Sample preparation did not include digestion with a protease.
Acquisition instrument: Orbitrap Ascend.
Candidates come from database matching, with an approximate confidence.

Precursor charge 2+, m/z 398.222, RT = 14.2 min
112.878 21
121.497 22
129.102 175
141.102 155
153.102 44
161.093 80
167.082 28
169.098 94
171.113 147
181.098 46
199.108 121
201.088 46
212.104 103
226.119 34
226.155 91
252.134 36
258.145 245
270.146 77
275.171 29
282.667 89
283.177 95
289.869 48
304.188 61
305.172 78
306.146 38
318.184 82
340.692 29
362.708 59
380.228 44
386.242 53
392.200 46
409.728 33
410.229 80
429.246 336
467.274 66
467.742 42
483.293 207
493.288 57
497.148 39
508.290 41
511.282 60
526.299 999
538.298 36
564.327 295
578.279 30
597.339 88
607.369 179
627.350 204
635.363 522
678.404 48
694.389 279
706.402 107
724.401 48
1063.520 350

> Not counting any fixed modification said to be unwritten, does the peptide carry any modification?
Negative.

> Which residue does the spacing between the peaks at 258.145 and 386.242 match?
The spacing of 128.097 matches lysine (K), whose residue mass is 128.095.

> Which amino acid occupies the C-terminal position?
A = alanine.

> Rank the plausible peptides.
TPNPKPAA (confident)

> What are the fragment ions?
b6: 635.363
y7: 694.389
y3: 258.145
y5: 483.293
a2: 171.113
b2: 199.108
b7: 706.402
y6: 597.339
b6(2+): 318.184
y2: 161.093
y4: 386.242
b4-18: 392.200
b2-18: 181.098
b5: 538.298
Further peaks fit a co-eluting peptide: APTPPGKGA (2+, m/z 398.22): b2 169.098, b3 270.146, y3 275.171, y5 429.246, y6 526.299, y7 627.350, y8 724.401